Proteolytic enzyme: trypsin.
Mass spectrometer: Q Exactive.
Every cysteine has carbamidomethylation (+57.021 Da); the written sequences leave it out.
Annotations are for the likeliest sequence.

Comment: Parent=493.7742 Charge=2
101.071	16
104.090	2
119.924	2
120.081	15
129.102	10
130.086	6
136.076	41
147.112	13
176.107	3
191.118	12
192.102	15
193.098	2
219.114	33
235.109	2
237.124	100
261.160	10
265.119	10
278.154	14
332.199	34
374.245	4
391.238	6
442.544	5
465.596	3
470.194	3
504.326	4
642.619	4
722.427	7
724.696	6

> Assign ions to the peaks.
147.112 → y1 +K
278.154 → y2 +M
391.238 → y3 +L
504.326 → y4 +L
722.427 → y6 +AF
265.119 → b2 +TY
129.102 → y1-H2O
130.086 → y1-NH3
237.124 → a2
191.118 → internal-AF-CO
219.114 → internal-AF
235.109 → internal-YA
261.160 → internal-FL
332.199 → internal-AFL
374.245 → internal-FLL
120.081 → Imm-F
136.076 → Imm-Y

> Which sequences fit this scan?
1. TYAFLLMK	99%